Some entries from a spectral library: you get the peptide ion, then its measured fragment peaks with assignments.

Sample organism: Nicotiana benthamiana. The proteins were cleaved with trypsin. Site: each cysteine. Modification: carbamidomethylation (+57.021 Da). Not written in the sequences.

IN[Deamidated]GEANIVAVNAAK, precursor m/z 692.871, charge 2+
- 284.198[24] = internal IVA
- 388.178[41]
- 401.062[4]
- 403.227[38] = y4
- 415.182[36] = b4
- 417.246[18]
- 417.259[21]
- 470.157[14]
- 511.253[19]
- 523.925[5]
- 555.320[4]
- 572.261[53]
- 573.336[48] = y6
- 583.230[31] = b6-NH3
- 600.262[72] = b6
- 602.266[44]
- 626.325[61]
- 654.309[44]
- 668.333[20]
- 672.405[100] = y7
- 696.328[4] = b7-NH3
- 696.441[4]
- 713.355[21] = b7
- 741.373[20]
- 770.376[31]
- 784.423[46]
- 785.492[76] = y8
- 811.443[40]
- 899.541[24] = y9
- 900.547[42]
- 968.475[31]
- 970.577[66] = y10
- 971.549[13]
- 1204.151[25]
- 1271.652[15] = y13
- 1345.770[32]
- 1347.757[33]
Confidence: very strong, 98%

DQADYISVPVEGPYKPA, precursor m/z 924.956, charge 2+
- 315.128[7] = b3
- 343.105[3]
- 430.158[14] = b4
- 446.241[4] = internal GPYK
- 463.217[5] = internal ADYI
- 472.161[3]
- 528.242[3]
- 548.190[3]
- 565.226[14] = a5
- 575.205[4] = b5-H2O
- 576.323[4]
- 581.225[4]
- 593.217[24] = b5
- 598.254[9]
- 632.343[13] = y6
- 633.337[5]
- 643.314[4]
- 663.244[4]
- 689.276[8] = b6-NH3
- 706.304[9] = b6
- 757.310[4]
- 761.313[13]
- 761.384[4] = y7
- 771.398[37]
- 775.327[7] = b7-H2O
- 779.325[9]
- 793.340[10] = b7
- 839.884[4]
- 846.399[10]
- 857.370[5]
- 874.393[22] = b8-H2O
- 892.397[5]
- 892.405[8] = b8
- 957.506[100] = y9
- 1056.563[9] = y10
- 1143.605[39] = y11
- 1256.696[13] = y12
- 1419.751[4] = y13
- 1605.815[4] = y15
- 1848.859[7]
Confidence: very strong, 99%